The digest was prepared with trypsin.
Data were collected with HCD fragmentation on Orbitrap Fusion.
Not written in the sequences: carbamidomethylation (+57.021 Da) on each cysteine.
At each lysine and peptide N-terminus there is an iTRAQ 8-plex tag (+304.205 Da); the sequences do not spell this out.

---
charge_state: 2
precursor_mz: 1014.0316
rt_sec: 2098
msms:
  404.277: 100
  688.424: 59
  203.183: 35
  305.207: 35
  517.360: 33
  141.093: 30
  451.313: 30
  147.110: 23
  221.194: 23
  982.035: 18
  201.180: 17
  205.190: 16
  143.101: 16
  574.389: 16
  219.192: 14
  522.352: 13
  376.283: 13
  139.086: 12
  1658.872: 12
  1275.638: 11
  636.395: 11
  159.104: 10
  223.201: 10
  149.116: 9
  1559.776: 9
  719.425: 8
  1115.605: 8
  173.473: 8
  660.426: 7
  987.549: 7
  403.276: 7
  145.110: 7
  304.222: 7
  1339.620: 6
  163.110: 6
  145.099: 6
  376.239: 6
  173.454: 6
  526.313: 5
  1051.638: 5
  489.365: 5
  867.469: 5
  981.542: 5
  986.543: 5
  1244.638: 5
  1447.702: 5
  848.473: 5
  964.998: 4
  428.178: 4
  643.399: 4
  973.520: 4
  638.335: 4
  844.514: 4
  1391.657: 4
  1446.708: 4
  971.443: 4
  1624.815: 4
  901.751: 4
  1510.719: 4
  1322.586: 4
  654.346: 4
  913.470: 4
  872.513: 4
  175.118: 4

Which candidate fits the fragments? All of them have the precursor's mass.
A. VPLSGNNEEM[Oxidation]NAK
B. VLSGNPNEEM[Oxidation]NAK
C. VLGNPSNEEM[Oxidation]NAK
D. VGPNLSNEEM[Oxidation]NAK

VLGNPSNEEM[Oxidation]NAK, choice C.

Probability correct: 0.99
Ion assignments: a1 (376.28), b1 (404.28), y1 (451.31), a2 (489.37), b2 (517.36), y2 (522.35), b3 (574.39), y3 (636.40), a4 (660.43), b4 (688.42), y4-CH4SO (719.43), a6 (844.51), y5-CH4SO (848.47), b6 (872.51), prec-CH4SO 2+ (982.04), b7 (986.54), b8 (1115.61), b9 (1244.64), y9-CH4SO (1275.64), y9-NH3 (1322.59), y9 (1339.62), b10 (1391.66), y11-CH4SO (1446.71), y11-CH4SO isotope (1447.70), y11 (1510.72), y12-CH4SO (1559.78)